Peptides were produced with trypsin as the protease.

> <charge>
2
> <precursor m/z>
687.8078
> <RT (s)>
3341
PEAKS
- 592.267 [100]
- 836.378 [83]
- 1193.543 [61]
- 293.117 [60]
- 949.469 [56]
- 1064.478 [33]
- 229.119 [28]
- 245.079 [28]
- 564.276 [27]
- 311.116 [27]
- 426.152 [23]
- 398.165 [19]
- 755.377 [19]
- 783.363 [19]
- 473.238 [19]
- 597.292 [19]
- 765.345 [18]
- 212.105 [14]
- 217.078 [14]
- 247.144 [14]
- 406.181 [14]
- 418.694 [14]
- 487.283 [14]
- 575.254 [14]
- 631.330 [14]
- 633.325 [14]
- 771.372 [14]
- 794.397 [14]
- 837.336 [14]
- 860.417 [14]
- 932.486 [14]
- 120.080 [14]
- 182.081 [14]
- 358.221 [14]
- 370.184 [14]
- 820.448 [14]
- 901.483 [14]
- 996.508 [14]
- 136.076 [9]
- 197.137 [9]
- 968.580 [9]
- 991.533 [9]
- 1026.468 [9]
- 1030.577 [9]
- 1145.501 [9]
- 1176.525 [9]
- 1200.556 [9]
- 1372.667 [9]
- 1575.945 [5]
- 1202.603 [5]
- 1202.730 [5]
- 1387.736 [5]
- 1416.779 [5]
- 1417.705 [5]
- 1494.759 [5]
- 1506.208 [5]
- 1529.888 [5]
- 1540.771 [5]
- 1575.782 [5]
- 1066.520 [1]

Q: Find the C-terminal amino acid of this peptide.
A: Tyrosine, Y.

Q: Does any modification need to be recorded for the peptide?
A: No, nothing to report.

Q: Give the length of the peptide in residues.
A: It has 11 residues.

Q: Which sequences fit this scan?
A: GHPNWPFLDEY (prob. 0.99)

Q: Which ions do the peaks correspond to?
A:
* 120.080 = Imm-F
* 136.076 = Imm-Y
* 182.081 = y1
* 229.119 = internal LD
* 245.079 = internal DE
* 293.117 = y2-H2O
* 406.181 = b4
* 418.694 = b7++
* 426.152 = y3
* 473.238 = internal PFLD
* 592.267 = b5
* 765.345 = y6-H2O
* 783.363 = y6
* 836.378 = b7
* 949.469 = b8
* 1064.478 = b9
* 1176.525 = b10-NH3
* 1193.543 = b10

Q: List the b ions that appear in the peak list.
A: b4, b5, b7, b8, b9 and b10.